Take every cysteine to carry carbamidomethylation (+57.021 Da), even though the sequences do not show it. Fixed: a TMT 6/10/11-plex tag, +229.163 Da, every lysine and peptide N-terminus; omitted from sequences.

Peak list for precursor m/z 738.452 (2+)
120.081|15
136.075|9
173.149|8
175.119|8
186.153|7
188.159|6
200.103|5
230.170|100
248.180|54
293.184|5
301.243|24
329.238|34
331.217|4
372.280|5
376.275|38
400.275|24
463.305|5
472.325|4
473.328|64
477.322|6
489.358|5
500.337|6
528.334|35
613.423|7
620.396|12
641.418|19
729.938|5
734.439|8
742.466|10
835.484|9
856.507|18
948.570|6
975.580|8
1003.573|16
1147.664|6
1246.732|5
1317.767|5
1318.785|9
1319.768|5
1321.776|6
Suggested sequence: VAQLTNFPK
Est. probability: 0.99
Elemental formula: C63[13C]8H116N14[15N]2O17
Calculated monoisotopic mass: 1474.8913 Da
Matched intensity: 76%
Bonds covered: 8 of 8
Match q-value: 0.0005
Neutral mass: 1474.889 Da
Fragment ions:
120.08  imm(F)
200.10  AQ internal
230.17  tag ion
301.24  a1
329.24  b1
372.28  a2
376.28  y1
400.28  b2
473.33  y2
500.34  a3
528.33  b3
613.42  a4
620.40  y3
641.42  b4
729.94  parent-17(2+)
734.44  y4
742.47  b5
835.48  y5
856.51  b6
948.57  y6
975.58  a7
1003.57  b7
1147.66  y8

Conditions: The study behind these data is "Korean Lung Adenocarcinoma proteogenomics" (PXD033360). Sample: Homo sapiens. Sample details: material: lung tissue; clinical group: never-smoker lung adenocarcinoma without EGFR or ALK alteration; extract: tryptic peptides, high-pH reversed-phase fraction, global proteome; fraction: 23. Proteins were subjected to digestion with trypsin. Which instrument and fragmentation? Q Exactive and HCD.